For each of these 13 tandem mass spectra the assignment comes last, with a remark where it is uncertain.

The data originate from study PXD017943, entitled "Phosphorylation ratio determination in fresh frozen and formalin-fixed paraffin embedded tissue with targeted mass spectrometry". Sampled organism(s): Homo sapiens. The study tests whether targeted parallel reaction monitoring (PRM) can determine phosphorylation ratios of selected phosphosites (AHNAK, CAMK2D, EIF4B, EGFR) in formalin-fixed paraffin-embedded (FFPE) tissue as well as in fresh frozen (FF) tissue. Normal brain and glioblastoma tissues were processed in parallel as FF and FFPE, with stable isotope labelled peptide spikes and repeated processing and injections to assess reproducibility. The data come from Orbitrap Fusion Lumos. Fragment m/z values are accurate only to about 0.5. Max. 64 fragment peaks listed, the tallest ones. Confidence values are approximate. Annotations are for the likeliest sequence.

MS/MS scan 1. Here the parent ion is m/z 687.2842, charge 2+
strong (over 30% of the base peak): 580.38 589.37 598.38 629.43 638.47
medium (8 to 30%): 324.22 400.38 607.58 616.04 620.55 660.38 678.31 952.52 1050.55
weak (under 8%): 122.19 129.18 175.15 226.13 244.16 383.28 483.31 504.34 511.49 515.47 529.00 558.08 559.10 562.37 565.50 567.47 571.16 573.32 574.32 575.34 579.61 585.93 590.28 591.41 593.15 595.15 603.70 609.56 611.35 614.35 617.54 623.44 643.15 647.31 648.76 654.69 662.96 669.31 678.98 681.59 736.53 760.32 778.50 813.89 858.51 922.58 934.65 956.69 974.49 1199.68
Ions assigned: 175.15 [y(1)], 400.38 [y(3)], 598.38 [y(5)], 1050.55 [y(9)], 324.22 [b(2)], 974.49 [b(8)], 483.31 [y(4)-H2O], 580.38 [y(5)-H2O], 952.52 [y(9)-H3PO4], 226.13 [b(2)-H3PO4], 504.34 [b(4)-H2O], 511.49 [b(5)-H3PO4], 591.41 [b(5)-H2O], 129.18 [a(1)], 638.47 [p-H3PO4++]
Rank 1: RS(+79.97)PTSS(+79.97)PTPQR
Match confidence: moderate
Could also be: RSPTSS(+79.97)PT(+79.97)PQR (very weak); RS(+79.97)PTS(+79.97)SPTPQR (very weak); RS(+79.97)PTSSPT(+79.97)PQR (very weak)
Too few site-determining ions to place the modification firmly.
Source protein: Dynamin-1 (DNM1, Q05193)
Organism: Homo sapiens

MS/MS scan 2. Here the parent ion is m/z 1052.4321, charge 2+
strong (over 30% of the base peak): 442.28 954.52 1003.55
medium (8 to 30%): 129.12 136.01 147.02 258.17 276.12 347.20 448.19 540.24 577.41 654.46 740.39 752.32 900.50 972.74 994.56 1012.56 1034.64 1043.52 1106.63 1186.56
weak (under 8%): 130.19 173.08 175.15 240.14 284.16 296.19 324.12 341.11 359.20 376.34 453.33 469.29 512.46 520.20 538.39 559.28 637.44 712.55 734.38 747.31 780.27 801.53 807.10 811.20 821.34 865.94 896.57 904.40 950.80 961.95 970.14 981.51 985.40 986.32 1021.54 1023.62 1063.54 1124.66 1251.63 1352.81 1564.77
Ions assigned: 147.02 [y(1)], 276.12 [y(2)], 347.20 [y(3)], 448.19 [y(4)], 577.41 [y(5)], 740.39 [y(6)], 900.50 [y(7)], 1063.54 [y(8)], 1251.63 [y(10)], 1564.77 [y(13)], 359.20 [b(3)], 540.24 [b(4)], 637.44 [b(5)], 752.32 [b(6)], 129.12 [y(1)-H2O], 258.17 [y(2)-H2O], 559.28 [y(5)-H2O], 341.11 [b(3)-H2O], 442.28 [b(4)-H3PO4], 654.46 [b(6)-H3PO4], 1023.62 [b(9)-H2O], 1106.63 [b(10)-H3PO4], 1186.56 [b(10)-H2O], 865.94 [b(15)-H3PO4++], 175.15 [a(2)], 1003.55 [p-H3PO4++], 1043.52 [p-H2O++], 136.01 [imm. Y]
Rank 1: TTRT(+79.97)PDTSTYC(+57.02)YETAEK
Match confidence: strong
Could also be: n/a
PTMs: phosphorylation on T4 and carbamidomethylation on C11
Precursor error: -0.3 ppm
Intensity explained: 60%
Source protein: Microtubule-associated protein 1B (MAP1B, P46821)
Organism: Homo sapiens

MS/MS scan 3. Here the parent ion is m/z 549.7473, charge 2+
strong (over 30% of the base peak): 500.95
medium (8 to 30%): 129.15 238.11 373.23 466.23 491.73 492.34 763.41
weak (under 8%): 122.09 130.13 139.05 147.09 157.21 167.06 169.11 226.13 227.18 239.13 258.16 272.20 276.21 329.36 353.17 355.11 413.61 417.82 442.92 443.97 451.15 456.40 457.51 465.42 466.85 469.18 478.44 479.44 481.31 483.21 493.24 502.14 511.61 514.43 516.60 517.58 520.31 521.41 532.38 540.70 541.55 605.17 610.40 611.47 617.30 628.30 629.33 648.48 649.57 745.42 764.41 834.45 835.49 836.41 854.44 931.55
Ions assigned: 147.09 [y(1)], 373.23 [y(3)], 520.31 [y(4)], 648.48 [y(5)], 763.41 [y(6)], 834.45 [y(7)], 417.82 [y(7)++], 466.23 [y(8)++], 129.15 [y(1)-H2O], 167.06 [b(2)-H3PO4], 238.11 [b(3)-H3PO4], 353.17 [b(4)-H3PO4], 481.31 [b(5)-H3PO4], 628.30 [b(6)-H3PO4], 854.44 [b(8)-H3PO4], 500.95 [p-H3PO4++], 521.41 [y(4) 13C], 629.33 [b(6)-H3PO4 13C], 764.41 [y(6) 13C], 835.49 [y(7) 13C]
Rank 1: S(+79.97)PADKFPEK
Match confidence: strong
Could also be: n/a
PTMs: phosphorylation on S1
Precursor error: +0.6 ppm
Intensity explained: 65%

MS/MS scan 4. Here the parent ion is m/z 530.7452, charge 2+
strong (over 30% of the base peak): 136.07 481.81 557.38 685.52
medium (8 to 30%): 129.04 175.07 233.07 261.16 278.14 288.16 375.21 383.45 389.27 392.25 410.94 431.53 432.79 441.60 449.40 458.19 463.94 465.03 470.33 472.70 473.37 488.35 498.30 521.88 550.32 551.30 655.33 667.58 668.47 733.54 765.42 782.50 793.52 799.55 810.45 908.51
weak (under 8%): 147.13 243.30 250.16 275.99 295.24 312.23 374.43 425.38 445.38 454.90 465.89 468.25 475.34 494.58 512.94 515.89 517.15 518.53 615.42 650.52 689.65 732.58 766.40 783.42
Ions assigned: 175.07 [y(1)], 288.16 [y(2)], 375.21 [y(3)], 488.35 [y(4)], 655.33 [y(5)], 392.25 [y(6)++], 449.40 [y(7)++], 278.14 [b(2)], 470.33 [y(4)-H2O], 557.38 [y(5)-H3PO4], 685.52 [y(6)-H3PO4], 765.42 [y(6)-H2O], 799.55 [y(7)-H3PO4], 261.16 [b(2)-NH3], 389.27 [b(3)-NH3], 475.34 [b(4)-H3PO4], 250.16 [a(2)], 481.81 [p-H3PO4++], 521.88 [p-H2O++]
Rank 1: YNQS(+79.97)ISLR
Match confidence: weak
Could also be: YNQSIS(+79.97)LR (weak)
Too few site-determining ions to place the modification firmly.
Source protein: Solute carrier family 53 member 1 (XPR1, Q9UBH6)
Organism: Homo sapiens

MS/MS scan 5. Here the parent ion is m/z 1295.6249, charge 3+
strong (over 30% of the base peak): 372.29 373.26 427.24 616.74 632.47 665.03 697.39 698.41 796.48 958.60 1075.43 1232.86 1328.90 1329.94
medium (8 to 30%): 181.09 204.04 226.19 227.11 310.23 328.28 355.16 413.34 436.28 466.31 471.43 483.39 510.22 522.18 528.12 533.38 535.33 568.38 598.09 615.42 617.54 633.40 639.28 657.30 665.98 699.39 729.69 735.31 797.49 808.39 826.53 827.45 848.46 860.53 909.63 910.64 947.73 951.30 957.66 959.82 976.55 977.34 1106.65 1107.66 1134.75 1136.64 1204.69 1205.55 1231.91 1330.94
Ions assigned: 372.29 [y(3)], 471.43 [y(4)], 697.39 [y(6)], 796.48 [y(7)], 909.63 [y(8)], 1134.75 [y(10)], 616.74 [y(11)++], 1328.90 [y(12)], 665.03 [y(12)++], 729.69 [y(13)++], 735.31 [b(6)], 848.46 [b(7)], 976.55 [b(8)], 1075.43 [b(9)], 522.18 [b(5)-H3PO4], 1106.65 [b(10)-H3PO4], 373.26 [y(3) 13C], 698.41 [y(6) 13C], 797.49 [y(7) 13C], 910.64 [y(8) 13C], 1107.66 [b(10)-H3PO4 13C]
Rank 1: S(+79.97)HSLDDLQVEPGAEQDVPTEVTEPPPQIVPEVPQK
Match confidence: weak
Could also be: SHS(+79.97)LDDLQVEPGAEQDVPTEVTEPPPQIVPEVPQK (weak)
Too few site-determining ions to place the modification firmly.
Source protein: SAM and SH3 domain-containing protein 1 (SASH1, O94885)
Organism: Homo sapiens

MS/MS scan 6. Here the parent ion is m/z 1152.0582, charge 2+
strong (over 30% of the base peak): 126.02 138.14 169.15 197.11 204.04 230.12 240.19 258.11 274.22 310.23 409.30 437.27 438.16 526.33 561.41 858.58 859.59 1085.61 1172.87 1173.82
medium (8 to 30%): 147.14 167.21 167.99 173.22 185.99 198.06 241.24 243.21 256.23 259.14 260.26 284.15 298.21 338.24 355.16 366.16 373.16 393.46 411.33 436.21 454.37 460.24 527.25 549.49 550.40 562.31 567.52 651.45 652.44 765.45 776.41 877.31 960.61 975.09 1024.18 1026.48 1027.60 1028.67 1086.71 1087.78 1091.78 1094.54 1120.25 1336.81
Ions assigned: 147.14 [y(1)], 373.16 [y(3)], 460.24 [y(4)], 561.41 [y(5)], 858.58 [y(8)], 258.11 [b(2)], 355.16 [b(3)], 454.37 [b(4)], 567.52 [b(5)], 243.21 [y(2)-NH3], 1028.67 [y(10)-H3PO4], 1085.61 [y(11)-H3PO4], 1172.87 [y(12)-H3PO4], 240.19 [b(2)-H2O], 338.24 [b(3)-NH3], 436.21 [b(4)-H2O], 437.27 [b(4)-NH3], 549.49 [b(5)-H2O], 651.45 [b(6)-NH3], 765.45 [b(7)-H2O], 230.12 [a(2)], 562.31 [y(5) 13C], 859.59 [y(8) 13C], 1086.71 [y(11)-H3PO4 13C]
Rank 1: QEPVITDSYSGST(+79.97)PSITSLIK
Match confidence: weak
Could also be: QEPVITDSYSGS(+79.97)TPSITSLIK (very weak); QEPVITDS(+79.97)YSGSTPSITSLIK (very weak)
Too few site-determining ions to place the modification firmly.
Source protein: DmX-like protein 1 (DMXL1, Q9Y485)
Organism: Homo sapiens

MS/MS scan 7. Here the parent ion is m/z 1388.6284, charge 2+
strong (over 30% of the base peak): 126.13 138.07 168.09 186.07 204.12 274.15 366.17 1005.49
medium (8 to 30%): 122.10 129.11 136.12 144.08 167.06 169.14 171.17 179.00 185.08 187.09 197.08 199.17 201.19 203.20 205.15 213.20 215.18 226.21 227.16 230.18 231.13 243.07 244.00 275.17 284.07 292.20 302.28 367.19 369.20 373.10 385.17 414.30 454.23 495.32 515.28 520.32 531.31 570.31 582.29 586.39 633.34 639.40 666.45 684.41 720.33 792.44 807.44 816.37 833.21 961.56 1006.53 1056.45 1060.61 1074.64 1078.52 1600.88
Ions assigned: -
Rank 1: unidentified

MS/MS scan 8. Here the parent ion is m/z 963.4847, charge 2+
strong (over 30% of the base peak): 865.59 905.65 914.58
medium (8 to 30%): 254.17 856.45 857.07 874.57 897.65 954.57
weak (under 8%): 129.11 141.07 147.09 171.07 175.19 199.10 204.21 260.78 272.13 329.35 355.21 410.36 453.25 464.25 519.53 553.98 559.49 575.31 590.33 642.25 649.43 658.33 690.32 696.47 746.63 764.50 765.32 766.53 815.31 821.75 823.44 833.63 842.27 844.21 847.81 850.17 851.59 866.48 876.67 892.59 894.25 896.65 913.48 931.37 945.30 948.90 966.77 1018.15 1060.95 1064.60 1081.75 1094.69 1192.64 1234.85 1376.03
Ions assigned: -
Rank 1: none found

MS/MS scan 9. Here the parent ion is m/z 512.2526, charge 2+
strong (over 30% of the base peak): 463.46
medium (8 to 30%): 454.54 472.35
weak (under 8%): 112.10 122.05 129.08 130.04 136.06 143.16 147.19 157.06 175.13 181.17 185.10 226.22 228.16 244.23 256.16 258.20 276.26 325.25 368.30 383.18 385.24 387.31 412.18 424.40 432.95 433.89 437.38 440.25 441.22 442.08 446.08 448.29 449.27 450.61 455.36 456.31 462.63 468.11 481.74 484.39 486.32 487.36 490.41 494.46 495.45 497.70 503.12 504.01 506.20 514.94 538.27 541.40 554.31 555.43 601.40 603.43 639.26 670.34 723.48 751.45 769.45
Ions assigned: 175.13 [y(1)], 385.24 [b(3)], 486.32 [b(4)], 440.25 [y(4)-H3PO4], 541.40 [y(5)-H3PO4], 555.43 [b(5)-H3PO4], 751.45 [b(7)-H3PO4], 463.46 [p-H3PO4++], 487.36 [b(4) 13C]
Rank 1: ERVTS(+79.97)PVR
Match confidence: strong
Could also be: n/a
PTMs: phosphorylation on S5
Precursor error: -0.4 ppm
Intensity explained: 52%
Source protein: Putative uncharacterized protein FLJ37218 (Q8N1Y9)
Organism: Homo sapiens

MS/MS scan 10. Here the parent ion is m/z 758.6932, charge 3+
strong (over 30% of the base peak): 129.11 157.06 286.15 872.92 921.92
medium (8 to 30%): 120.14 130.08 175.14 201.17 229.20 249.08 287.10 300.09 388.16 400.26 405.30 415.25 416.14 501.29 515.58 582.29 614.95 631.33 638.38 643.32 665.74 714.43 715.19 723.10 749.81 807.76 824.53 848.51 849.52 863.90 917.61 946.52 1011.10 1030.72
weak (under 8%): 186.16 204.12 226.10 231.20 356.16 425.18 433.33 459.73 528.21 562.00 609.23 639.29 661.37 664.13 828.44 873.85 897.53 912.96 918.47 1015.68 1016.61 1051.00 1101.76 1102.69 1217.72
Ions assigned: 175.14 [y(1)], 400.26 [y(3)], 501.29 [y(4)], 638.38 [y(5)], 848.51 [y(7)], 807.76 [y(14)++], 872.92 [y(15)++], 921.92 [y(16)++], 614.95 [y(16)+++], 157.06 [b(2)], 286.15 [b(3)], 433.33 [b(4)], 661.37 [b(6)], 917.61 [y(8)-H3PO4], 459.73 [y(8)-H3PO4++], 1101.76 [y(10)-H3PO4], 723.10 [y(13)-H3PO4++], 863.90 [y(15)-H2O++], 415.25 [b(4)-H2O], 643.32 [b(6)-H2O], 129.11 [a(2)], 582.29 [y(15)+++ or y(16)-H3PO4+++], 714.43 [y(12)++ or b(7)-H2O], 120.14 [imm. F], 639.29 [y(5) 13C], 849.52 [y(7) 13C], 918.47 [y(8)-H3PO4 13C]
Rank 1: GVEFPMADLDALS(+79.97)PIHTPQR
Match confidence: very strong
Could also be: n/a
PTMs: phosphorylation on S13
Precursor error: +1.1 ppm
Intensity explained: 66%
Source protein: TOM1-like protein 2 (TOM1L2, Q6ZVM7)
Organism: Homo sapiens

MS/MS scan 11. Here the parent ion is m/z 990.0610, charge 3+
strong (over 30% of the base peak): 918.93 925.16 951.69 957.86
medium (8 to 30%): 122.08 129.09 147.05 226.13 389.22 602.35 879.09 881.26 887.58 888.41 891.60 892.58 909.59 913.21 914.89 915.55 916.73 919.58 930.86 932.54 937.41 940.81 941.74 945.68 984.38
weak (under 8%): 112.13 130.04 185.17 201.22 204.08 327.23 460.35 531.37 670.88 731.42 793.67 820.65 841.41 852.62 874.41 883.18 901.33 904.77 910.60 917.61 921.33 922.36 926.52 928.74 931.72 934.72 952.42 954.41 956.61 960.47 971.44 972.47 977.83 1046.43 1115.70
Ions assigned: -
Rank 1: no peptide assigned

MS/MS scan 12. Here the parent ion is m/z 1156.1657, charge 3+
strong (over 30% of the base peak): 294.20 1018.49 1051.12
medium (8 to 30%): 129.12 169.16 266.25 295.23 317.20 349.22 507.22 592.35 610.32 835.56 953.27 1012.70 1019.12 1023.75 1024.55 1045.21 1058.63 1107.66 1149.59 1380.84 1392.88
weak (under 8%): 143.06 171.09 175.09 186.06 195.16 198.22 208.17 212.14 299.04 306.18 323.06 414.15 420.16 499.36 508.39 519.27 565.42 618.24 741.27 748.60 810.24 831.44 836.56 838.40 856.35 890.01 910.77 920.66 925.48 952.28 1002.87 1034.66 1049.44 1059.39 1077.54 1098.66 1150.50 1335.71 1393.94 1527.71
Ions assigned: -
Rank 1: unidentified

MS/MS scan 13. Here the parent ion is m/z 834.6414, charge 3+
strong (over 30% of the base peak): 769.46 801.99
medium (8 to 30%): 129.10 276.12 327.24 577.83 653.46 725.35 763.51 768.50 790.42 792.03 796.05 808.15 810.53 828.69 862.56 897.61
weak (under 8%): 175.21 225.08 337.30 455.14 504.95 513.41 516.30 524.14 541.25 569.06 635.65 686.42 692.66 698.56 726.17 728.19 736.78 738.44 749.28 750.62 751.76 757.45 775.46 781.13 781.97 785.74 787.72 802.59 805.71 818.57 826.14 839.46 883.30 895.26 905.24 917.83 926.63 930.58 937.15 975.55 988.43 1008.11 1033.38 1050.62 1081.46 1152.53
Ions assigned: 175.21 [y(1)], 516.30 [y(4)], 653.46 [y(5)], 327.24 [y(5)++], 768.50 [y(6)], 897.61 [y(7)], 577.83 [y(9)++], 455.14 [b(4)], 792.03 [y(13)-H3PO4++], 975.55 [y(16)-H3PO4++], 524.14 [b(5)-H3PO4], 839.46 [b(8)-H3PO4], 801.99 [p-H3PO4+++], 828.69 [p-H2O+++]
Rank 1: DDSHS(+79.97)AEDS(+79.97)EDEKEDHKNVR
Match confidence: strong
Could also be: DDS(+79.97)HSAEDS(+79.97)EDEKEDHKNVR (very weak)
Too few site-determining ions to place the modification firmly.
PTMs: phosphorylation on S5 and phosphorylation on S9
Precursor error: +0.3 ppm
Intensity explained: 37%
Source protein: Nuclear ubiquitous casein and cyclin-dependent kinase substrate 1 (NUCKS1, Q9H1E3)
Organism: Homo sapiens